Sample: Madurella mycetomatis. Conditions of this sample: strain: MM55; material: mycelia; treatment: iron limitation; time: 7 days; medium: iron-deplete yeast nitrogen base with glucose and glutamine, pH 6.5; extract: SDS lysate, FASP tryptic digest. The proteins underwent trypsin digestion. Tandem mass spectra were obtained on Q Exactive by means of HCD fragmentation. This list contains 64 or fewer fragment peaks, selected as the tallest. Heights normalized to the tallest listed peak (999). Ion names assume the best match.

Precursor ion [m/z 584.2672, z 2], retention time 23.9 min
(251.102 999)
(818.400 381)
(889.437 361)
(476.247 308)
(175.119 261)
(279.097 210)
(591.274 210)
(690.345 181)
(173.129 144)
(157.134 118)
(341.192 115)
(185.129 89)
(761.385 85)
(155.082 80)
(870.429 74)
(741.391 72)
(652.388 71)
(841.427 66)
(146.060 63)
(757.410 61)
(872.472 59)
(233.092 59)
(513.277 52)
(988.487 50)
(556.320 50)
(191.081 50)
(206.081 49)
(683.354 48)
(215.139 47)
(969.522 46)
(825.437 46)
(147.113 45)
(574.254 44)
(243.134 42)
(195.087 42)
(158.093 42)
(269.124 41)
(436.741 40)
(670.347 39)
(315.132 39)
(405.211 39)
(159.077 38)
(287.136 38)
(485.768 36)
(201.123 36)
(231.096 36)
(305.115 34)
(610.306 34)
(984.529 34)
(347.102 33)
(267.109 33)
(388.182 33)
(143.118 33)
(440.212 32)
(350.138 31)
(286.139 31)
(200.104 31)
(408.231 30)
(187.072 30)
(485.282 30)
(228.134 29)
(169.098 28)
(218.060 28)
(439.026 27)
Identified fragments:
m/z 175.119: y(1) +R
m/z 405.211: y(3) +TE
m/z 476.247: y(4) +A
m/z 591.274: y(5) +D
m/z 690.345: y(6) +V
m/z 761.385: y(7) +A
m/z 818.400: y(8) +G
m/z 889.437: y(9) +A
m/z 279.097: b(2) +DY
m/z 350.138: b(3) +A
m/z 158.093: y(1)-17
m/z 287.136: y(2)-17
m/z 388.182: y(3)-17
m/z 574.254: y(5)-17
m/z 251.102: a(2)
m/z 159.077: internal DA-28
m/z 187.072: internal DA
m/z 200.104: internal AGA
m/z 228.134: internal GAV
m/z 231.096: internal TE
m/z 286.139: internal AVD
Proposed sequence: DYAGAVDATER - 0.99
Formula: C48H74N14O20; Theoretical neutral mass: 1166.5204 Da; Precursor error: -0.5 ppm; Share of listed intensity explained: 60%; Bonds covered: 8 of 10; Protein: Essential for maintenance of the cell wall protein 1 (MMYC01_201710, A0A175WF52); Precursor neutral mass: 1166.520 Da; Residues whose order the peaks leave open: D1-Y2, T9-E10